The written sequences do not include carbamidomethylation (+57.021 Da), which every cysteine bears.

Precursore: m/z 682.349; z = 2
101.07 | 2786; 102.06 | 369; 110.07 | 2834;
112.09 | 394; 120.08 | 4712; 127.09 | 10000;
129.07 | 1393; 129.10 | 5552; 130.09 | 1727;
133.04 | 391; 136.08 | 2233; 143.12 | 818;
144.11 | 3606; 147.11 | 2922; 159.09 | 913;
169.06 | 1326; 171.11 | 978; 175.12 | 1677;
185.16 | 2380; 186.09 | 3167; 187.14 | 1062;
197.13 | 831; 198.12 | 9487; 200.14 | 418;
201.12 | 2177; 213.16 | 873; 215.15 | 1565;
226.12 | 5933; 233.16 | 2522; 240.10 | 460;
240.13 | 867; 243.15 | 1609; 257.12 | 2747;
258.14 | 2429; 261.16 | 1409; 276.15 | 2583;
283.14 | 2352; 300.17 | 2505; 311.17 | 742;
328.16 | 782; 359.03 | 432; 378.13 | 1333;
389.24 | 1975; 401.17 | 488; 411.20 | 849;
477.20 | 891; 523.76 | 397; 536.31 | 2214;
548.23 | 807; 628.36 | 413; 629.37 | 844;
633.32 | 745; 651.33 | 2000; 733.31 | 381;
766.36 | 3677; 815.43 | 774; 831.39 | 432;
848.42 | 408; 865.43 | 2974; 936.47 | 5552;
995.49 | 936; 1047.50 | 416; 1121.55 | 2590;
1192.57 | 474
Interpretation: (+43.01)-KAGQAVDDFIEK 98%
PTMs: carbamylation on the N-terminus | Molecular formula: C59H94N16O21 | Monoisotopic mass: 1362.6779 Da | Matched intensity: 64% | Stretches of unproven order: K1-A2
Annotation: 147.11 = y1, 276.15 = y2, 389.24 = y3, 536.31 = y4, 651.33 = y5, 766.36 = y6, 865.43 = y7, 936.47 = y8, 1121.55 = y10, 243.15 = b2, 300.17 = b3, 129.10 = y1-H2O, 130.09 = y1-NH3, 258.14 = y2-H2O, 633.32 = y5-H2O, 1047.50 = y9-NH3, 523.76 = y9-H2O^2+, 226.12 = b2-NH3, 283.14 = b3-NH3, 411.20 = b4-NH3, 144.11 = a1, 215.15 = a2, 129.07 = int. AG, 143.12 = int. AV-CO, 171.11 = int. AV, 186.09 = int. GQ, 233.16 = int. FI-CO, 257.12 = int. AGQ, 261.16 = int. FI, 328.16 = int. AGQA, 378.13 = int. DDF, 401.17 = int. AVDD, 477.20 = int. VDDF, 101.07 = Q immonium, 102.06 = E immonium, 120.08 = F immonium

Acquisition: Sample organism: Homo sapiens. The sample: material: lung tissue; clinical group: lung squamous cell carcinoma tumor; method: label-free LC-MS/MS, Q Exactive, basic reversed-phase fractionation; fraction: bRPLC fraction 01. Fragmentation technique: HCD.